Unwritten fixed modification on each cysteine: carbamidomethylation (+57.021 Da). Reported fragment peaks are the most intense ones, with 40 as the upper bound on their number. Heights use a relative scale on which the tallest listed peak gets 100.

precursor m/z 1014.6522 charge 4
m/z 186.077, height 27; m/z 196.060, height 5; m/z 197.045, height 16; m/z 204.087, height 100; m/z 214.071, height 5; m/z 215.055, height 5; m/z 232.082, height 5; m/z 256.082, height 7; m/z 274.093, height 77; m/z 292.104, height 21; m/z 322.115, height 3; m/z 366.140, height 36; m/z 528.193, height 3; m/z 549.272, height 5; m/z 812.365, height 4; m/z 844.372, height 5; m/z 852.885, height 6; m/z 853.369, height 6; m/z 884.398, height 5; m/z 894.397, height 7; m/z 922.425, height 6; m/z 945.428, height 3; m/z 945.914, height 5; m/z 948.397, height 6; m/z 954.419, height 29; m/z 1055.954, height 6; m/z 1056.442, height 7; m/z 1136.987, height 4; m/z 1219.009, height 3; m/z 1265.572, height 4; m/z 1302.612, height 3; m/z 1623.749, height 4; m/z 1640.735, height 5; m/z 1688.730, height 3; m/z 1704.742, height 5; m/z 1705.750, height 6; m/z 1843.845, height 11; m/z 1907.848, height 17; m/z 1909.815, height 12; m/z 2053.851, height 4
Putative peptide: SNHTGFLHM(+15.99)DCEIK with an N-glycan of about 2351 Da, composition not settled [0.90]
Fragment matches:
204.087 → HexNAc oxonium
366.140 → HexHexNAc oxonium
954.419 → Y1 2+
186.077 → HexNAc-H2O oxonium
1907.848 → Y1
852.885 → Y0 2+
1055.954 → Y2 2+
1705.750 → Y0 isotope
948.397 → y7
549.272 → y4
1704.742 → Y0
884.398 → y7-CH4SO
1265.572 → y10
1136.987 → Y3 2+
528.193 → Hex2HexNAc oxonium
322.115 → b3-NH3
1302.612 → y11-CH4SO

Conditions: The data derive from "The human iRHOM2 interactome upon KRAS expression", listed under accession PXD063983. The sample was taken from Homo sapiens. Conditions of this sample: material: cells (anti-HA immunoprecipitate); genotype: HA-iRhom2 wild type; treatment: KRAS G12V expression; medium: DMEM high glucose with 10% FBS; extract: anti-HA pull-down, on-bead tryptic digest. enzyme=trypsin. Fragment spectra were generated by HCD and measured on Q Exactive.